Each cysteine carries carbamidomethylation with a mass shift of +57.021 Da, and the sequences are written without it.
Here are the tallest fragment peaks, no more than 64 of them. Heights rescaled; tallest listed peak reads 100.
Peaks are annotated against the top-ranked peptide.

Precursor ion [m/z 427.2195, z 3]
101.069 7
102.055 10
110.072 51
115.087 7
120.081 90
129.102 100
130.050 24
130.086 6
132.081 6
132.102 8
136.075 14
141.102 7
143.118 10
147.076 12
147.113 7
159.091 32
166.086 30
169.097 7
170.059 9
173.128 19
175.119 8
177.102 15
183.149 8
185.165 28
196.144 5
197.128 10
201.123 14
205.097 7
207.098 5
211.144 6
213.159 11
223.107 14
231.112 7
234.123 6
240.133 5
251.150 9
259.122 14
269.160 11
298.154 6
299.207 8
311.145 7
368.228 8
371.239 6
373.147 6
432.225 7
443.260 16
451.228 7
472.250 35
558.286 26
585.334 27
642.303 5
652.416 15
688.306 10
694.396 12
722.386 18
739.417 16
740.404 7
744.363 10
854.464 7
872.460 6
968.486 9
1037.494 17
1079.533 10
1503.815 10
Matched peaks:
166.086 → y(1)
299.207 → b(3)
443.260 → b(5)
558.286 → b(6)
744.363 → b(7)
872.460 → b(8)
169.097 → b(2)-NH3
141.102 → b(3)-H2O 2+
368.228 → b(4)-H2O
968.486 → b(9)-H2O
101.069 → Imm-Q
120.081 → Imm-F
159.091 → Imm-W
Peptide matches: {"KGISGDWKNQF": 0.99}
Molecular formula: C58H86N16O17; Calculated mass: 1278.6357 Da; Error: +0.8 ppm; Share of listed intensity explained: 27%; Protein: Sulfotransferase 1 family member D1 (Sult1d1, Q3UZZ6); Neutral mass: 1278.637 Da; Residues whose order the peaks leave open: K1-I3, S4-G5, N9-Q10

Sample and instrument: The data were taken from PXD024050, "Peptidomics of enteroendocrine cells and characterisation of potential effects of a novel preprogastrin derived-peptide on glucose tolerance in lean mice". The sample is from Mus musculus. No protease was added before measurement. Analysis was carried out on Q Exactive.